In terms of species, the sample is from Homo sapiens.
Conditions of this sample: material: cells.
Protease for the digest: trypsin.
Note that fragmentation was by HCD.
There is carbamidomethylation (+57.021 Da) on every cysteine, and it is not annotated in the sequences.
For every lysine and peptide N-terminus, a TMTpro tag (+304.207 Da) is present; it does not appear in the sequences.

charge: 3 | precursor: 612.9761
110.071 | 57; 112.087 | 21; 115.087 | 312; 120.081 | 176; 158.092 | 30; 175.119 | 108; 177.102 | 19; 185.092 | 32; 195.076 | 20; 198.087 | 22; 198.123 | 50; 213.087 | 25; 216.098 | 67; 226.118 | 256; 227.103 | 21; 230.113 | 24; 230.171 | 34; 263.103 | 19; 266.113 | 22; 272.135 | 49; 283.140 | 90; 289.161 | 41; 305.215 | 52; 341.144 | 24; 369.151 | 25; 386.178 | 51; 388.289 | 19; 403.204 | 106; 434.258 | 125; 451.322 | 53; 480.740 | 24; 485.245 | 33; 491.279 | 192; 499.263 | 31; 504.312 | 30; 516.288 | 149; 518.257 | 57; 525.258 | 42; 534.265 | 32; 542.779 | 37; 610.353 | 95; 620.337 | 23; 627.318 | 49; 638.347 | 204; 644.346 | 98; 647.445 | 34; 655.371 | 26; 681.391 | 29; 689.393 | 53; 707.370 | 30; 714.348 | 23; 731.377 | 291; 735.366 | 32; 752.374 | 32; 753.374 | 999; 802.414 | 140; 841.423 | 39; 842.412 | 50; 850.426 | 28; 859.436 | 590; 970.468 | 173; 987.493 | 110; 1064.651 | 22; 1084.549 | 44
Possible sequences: {"EGFDPQGASQLNNR": "confident, 99%"}
Mods: only the fixed ones | Precursor mass error: -1.2 ppm | Bond coverage: 13 of 13 | Protein match: Zinc finger-containing ubiquitin peptidase 1 (ZUP1, Q96AP4) | Organism: Homo sapiens | Residues whose order the peaks leave open: none
Labelled peaks: 112.087 imm. R-NH3, 120.081 imm. F, 158.092 y1-NH3, 175.119 y1, 185.092 int. DP-CO, 198.087 int. SQ-H2O, 198.123 int. PQ-CO, 213.087 int. DP, 216.098 int. SQ, 226.118 int. PQ, 263.103 int. FD, 272.135 y2-NH3, 283.140 int. PQG, 289.161 y2, 305.215 whole tag, 341.144 int. DPQ, 386.178 y3-NH3, 403.204 y3, 434.258 b1, 485.245 y9-H2O++, 491.279 b2, 499.263 y4-NH3, 516.288 y4, 534.265 y10-NH3++, 542.779 y10++, 610.353 a3, 620.337 b3-H2O, 627.318 y5-NH3, 638.347 b3, 644.346 y5, 714.348 y6-NH3, 731.377 y6, 735.366 b4-H2O, 753.374 b4, 802.414 y7, 841.423 y8-H2O, 842.412 y8-NH3, 850.426 b5, 859.436 y8, 970.468 y9-NH3, 987.493 y9, 1084.549 y10